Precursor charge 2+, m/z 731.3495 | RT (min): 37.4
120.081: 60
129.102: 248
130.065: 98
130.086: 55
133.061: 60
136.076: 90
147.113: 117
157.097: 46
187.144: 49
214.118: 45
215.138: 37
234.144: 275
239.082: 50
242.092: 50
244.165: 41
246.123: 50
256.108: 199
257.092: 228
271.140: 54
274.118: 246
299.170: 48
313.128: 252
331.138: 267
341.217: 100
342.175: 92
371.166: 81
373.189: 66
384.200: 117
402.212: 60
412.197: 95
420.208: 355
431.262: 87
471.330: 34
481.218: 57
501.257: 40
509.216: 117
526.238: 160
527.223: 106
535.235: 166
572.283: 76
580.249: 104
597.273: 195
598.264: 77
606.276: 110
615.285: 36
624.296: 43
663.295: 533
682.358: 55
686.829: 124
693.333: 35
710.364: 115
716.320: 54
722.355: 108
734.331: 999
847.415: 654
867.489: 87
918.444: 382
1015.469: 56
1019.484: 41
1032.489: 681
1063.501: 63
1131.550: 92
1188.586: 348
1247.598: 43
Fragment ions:
ion	m/z
y1 +K	147.113
y2 +S	234.144
y4 +GE	420.208
y5 +D	535.235
y6 +A	606.276
y7 +G	663.295
y8 +A	734.331
y9 +I	847.415
y10 +A	918.444
y11 +N	1032.489
y13 +GV	1188.586
b2 +AW(ox)	274.118
b3 +G	331.138
b6 +VNA	615.285
y1-H2O	129.102
y1-NH3	130.086
y8-H2O	716.320
y11-NH3	1015.469
y14-H2O++	686.829
b2-H2O	256.108
b3-H2O	313.128
b4-H2O	412.197
b5-H2O	526.238
b5-NH3	527.223
b6-H2O	597.273
b6-NH3	598.264
b7-H2O	710.364
a2	246.123
GV internal	157.097
VN internal	214.118
GVN internal	271.140
NAI internal	299.170
GVNA internal	342.175
Possible sequences: {"AW(ox)GVNAIAGADGESK": "75%"}
Observed mass: 1460.684 Da

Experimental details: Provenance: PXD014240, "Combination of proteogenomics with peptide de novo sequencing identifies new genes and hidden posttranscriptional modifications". The sample material stems from Sordaria macrospora. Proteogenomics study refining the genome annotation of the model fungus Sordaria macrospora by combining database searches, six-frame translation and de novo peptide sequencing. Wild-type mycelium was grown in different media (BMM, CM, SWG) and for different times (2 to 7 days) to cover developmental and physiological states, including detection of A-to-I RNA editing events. Sample conditions: strain: R19027 (wild type); genotype: wild type; genome: PRJNA391581; material: mycelium; time: 7 days; medium: BMM liquid medium; method: trypsin digestion, pH 8. The protein sample was treated with trypsin for digestion.